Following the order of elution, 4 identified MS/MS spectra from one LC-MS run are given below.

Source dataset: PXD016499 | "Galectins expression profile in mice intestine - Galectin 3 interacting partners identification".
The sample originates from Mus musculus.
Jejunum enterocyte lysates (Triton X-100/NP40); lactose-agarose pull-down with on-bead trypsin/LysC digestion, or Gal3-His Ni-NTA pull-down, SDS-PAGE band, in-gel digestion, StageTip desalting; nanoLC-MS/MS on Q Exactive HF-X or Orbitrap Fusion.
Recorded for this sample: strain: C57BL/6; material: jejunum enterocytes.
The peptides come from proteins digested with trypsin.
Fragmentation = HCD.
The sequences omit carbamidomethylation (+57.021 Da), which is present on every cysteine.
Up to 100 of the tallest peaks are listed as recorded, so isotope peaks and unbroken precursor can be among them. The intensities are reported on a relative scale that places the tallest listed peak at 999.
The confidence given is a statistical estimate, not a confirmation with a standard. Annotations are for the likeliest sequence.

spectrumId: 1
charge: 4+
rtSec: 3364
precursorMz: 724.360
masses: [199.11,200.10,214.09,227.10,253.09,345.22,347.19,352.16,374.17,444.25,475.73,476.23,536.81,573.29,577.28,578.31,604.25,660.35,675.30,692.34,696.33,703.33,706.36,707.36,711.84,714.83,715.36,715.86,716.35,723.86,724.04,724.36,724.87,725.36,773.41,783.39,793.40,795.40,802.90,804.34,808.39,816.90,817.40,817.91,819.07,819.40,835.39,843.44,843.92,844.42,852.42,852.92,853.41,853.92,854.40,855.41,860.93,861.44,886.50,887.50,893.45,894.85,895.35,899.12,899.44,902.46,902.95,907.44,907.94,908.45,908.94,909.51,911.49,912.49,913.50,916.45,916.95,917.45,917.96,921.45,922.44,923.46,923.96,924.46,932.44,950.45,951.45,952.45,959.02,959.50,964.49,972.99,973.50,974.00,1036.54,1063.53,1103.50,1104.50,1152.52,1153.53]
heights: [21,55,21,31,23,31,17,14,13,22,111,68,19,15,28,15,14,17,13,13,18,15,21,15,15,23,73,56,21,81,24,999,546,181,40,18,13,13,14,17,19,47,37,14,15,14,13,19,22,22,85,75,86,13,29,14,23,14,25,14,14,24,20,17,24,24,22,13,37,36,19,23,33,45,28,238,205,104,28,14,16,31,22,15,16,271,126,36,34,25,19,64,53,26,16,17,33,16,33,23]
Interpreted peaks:
199.11  int(PE-CO)
200.10  b2
227.10  int(PE)
347.19  y3
374.17  int(PEF)
475.73  y8^2
476.23  y8^2 M+1
577.28  y5
578.31  b5
675.30  int(PEFTEA)
703.33  b12-NH3^2
711.84  b12^2
724.36  precursor^4
793.40  b7
808.39  b14-NH3^2
816.90  b14^2
817.40  b14^2 M+1
817.91  b14^2 M+2
835.39  y7-H2O
843.44  y15^2
843.92  b15-NH3^2
844.42  b15-NH3^2 M+1
852.42  b15^2
852.92  b15^2 M+1
899.12  y23^3
907.44  b16-H2O^2
907.94  b16-NH3^2
916.45  b16^2
916.95  b16^2 M+1
917.45  b16^2 M+2
917.96  b16^2 M+3
921.45  b8
923.46  y16^2
923.96  y16^2 M+1
924.46  y16^2 M+2
932.44  y8-H2O
950.45  y8
951.45  y8 M+1
952.45  y8 M+2
964.49  b17-NH3^2
972.99  b17^2
973.50  b17^2 M+1
974.00  b17^2 M+2
1063.53  y9
Putative peptide: AQIQHTNQQCGRPLAQLPEFTEAEK
Estimated probability: 99%
Backbone bonds with an ion: 13 of 24

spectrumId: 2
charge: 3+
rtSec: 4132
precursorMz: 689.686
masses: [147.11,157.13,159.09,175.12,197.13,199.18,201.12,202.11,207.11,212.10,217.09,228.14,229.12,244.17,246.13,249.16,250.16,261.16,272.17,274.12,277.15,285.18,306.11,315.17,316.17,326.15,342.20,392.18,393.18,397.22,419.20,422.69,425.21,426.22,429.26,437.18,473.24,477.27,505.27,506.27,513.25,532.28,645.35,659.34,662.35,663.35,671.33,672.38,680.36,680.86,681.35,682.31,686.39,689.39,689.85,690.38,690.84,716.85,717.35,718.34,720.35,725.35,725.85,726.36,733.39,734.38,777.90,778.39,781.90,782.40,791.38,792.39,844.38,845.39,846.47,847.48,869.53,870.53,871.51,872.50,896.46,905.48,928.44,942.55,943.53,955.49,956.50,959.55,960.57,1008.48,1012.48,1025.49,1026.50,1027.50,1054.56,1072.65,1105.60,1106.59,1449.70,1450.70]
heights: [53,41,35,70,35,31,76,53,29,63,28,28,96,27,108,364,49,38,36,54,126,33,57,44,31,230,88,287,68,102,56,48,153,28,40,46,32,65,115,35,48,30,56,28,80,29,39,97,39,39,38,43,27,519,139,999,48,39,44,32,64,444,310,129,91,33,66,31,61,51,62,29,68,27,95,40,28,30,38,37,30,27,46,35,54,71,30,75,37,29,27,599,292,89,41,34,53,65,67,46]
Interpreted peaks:
175.12  y1
249.16  a2
250.16  a2 M+1
277.15  b2
326.15  int(PNN)
342.20  int(IDL)
392.18  b3
393.18  b3 M+1
425.21  int(PNNV)
426.22  int(PNNV) M+1
477.27  a4
505.27  b4
506.27  b4 M+1
513.25  y9^2
716.85  y13-NH3^2
717.35  y13-NH3^2 M+1
720.35  y6
725.35  y13^2
725.85  y13^2 M+1
726.36  y13^2 M+2
781.90  y14^2
782.40  y14^2 M+1
791.38  y7
792.39  y7 M+1
928.44  y8
1008.48  y9-NH3
1025.49  y9
1026.50  y9 M+1
1027.50  y9 M+2
1449.70  y13
1450.70  y13 M+1
Putative peptide: YIDLIPNNVPHAATCNVR
Estimated probability: 99%
Backbone bonds with an ion: 9 of 17

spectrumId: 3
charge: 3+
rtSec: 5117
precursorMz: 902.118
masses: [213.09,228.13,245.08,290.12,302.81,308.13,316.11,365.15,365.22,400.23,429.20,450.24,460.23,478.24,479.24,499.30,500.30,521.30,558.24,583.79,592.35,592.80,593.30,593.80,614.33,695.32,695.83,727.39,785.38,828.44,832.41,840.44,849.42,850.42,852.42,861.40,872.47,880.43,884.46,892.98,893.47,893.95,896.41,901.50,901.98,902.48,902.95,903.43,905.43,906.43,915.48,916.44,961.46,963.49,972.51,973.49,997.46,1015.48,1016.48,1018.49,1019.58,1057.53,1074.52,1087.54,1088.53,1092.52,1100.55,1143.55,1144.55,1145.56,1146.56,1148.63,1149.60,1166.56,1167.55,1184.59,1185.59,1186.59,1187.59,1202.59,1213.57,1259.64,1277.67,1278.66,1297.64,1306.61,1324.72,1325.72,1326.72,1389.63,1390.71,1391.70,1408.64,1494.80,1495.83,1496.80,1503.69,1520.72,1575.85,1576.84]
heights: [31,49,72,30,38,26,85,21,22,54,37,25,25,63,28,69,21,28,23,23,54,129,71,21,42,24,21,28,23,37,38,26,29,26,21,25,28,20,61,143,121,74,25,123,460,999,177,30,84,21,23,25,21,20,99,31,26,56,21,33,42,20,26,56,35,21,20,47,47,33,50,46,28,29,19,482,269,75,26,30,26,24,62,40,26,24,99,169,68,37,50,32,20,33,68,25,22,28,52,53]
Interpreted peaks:
245.08  b2
316.11  b3
400.23  y4
429.20  b4
478.24  y10-NH3^2
499.30  y5
500.30  y5 M+1
558.24  b5
583.79  y12-H2O^2
592.80  y12^2
593.30  y12^2 M+1
593.80  y12^2 M+2
614.33  y6
695.32  b12-H2O^2
695.83  b12-H2O^2 M+1
727.39  y7
828.44  y8
915.48  y9
916.44  b8
972.51  y10
997.46  b9-H2O
1015.48  b9
1016.48  b9 M+1
1087.54  y11
1143.55  b10
1144.55  b21-NH3^2
1166.56  y12-H2O
1184.59  y12
1185.59  y12 M+1
1186.59  y12 M+2
1187.59  y12 M+3
1306.61  b11
1389.63  b12-H2O
1520.72  b13
Putative peptide: DEALETEKVQYTLPDGSTLDVGPAR
Estimated probability: 99%
Backbone bonds with an ion: 17 of 24

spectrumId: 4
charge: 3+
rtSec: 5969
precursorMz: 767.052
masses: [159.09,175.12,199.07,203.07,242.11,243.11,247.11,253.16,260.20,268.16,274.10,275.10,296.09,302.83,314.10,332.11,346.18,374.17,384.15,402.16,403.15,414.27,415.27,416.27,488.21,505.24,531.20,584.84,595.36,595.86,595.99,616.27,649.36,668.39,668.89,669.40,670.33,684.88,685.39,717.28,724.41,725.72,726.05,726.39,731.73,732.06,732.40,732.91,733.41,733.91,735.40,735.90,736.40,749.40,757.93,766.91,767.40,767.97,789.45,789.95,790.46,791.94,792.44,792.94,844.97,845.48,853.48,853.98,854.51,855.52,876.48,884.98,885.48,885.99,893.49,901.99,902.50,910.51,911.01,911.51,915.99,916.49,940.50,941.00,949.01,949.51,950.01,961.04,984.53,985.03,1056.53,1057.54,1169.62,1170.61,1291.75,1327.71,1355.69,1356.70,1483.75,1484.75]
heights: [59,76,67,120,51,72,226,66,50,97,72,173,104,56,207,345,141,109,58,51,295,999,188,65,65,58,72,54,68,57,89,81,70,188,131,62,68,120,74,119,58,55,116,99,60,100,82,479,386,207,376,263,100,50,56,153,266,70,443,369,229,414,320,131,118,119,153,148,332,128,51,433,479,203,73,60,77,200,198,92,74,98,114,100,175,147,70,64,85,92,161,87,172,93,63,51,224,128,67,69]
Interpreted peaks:
159.09  imm. W
199.07  b2-H2O
260.20  y2
268.16  int(IPG)
274.10  int(SDA)
314.10  b3-H2O
332.11  b3
402.16  int(SDAQ)
403.15  b4
414.27  y4
415.27  y4 M+1
531.20  b5
584.84  y10^2
649.36  y11^2
684.88  y12^2
685.39  y12^2 M+1
717.28  b6
735.40  y13^2
735.90  y13^2 M+1
736.40  y13^2 M+2
791.94  y14^2
792.44  y14^2 M+1
792.94  y14^2 M+2
876.48  y15-NH3^2
884.98  y15^2
885.48  y15^2 M+1
885.99  y15^2 M+2
940.50  y16-NH3^2
941.00  y16-NH3^2 M+1
949.01  y16^2
949.51  y16^2 M+1
950.01  y16^2 M+2
984.53  y17^2
985.03  y17^2 M+1
Putative peptide: [Acetyl]-SSDAQWLTAEERDQLIPGLK
Estimated probability: 90%
Backbone bonds with an ion: 10 of 19